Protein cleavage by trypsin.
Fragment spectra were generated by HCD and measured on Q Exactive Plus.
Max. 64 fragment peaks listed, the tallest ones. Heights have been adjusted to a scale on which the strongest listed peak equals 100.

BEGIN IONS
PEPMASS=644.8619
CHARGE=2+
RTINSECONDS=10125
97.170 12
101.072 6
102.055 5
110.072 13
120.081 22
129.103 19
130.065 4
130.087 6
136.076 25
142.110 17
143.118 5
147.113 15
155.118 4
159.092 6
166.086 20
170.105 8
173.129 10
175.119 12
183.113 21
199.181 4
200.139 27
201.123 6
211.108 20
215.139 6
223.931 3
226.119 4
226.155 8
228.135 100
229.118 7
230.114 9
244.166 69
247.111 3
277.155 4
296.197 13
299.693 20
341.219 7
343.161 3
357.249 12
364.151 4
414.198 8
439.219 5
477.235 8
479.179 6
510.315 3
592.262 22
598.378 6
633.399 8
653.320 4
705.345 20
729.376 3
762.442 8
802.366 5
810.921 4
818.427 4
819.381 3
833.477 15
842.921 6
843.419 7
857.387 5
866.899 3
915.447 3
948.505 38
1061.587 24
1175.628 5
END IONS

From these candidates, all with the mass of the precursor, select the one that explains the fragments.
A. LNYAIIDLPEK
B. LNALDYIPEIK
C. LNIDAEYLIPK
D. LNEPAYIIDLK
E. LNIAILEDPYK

C (LNIDAEYLIPK).

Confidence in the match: near certain, 99%
Matched peaks:
  102.06 immonium E
  129.10 y1-H2O
  130.09 y1-NH3
  136.08 immonium Y
  147.11 y1
  200.14 a2
  201.12 internal ID-CO
  211.11 b2-NH3
  226.16 y2-H2O
  228.14 b2
  229.12 internal ID
  244.17 y2
  277.16 internal YL
  341.22 b3
  343.16 internal NID
  357.25 y3
  364.15 internal AEY
  414.20 internal NIDA
  439.22 b4-NH3
  477.24 internal AEYL
  479.18 internal DAEY
  633.40 y5
  762.44 y6
  802.37 b7-NH3
  819.38 b7
  833.48 y7
  915.45 b8-NH3
  948.51 y8
  1061.59 y9
  1175.63 y10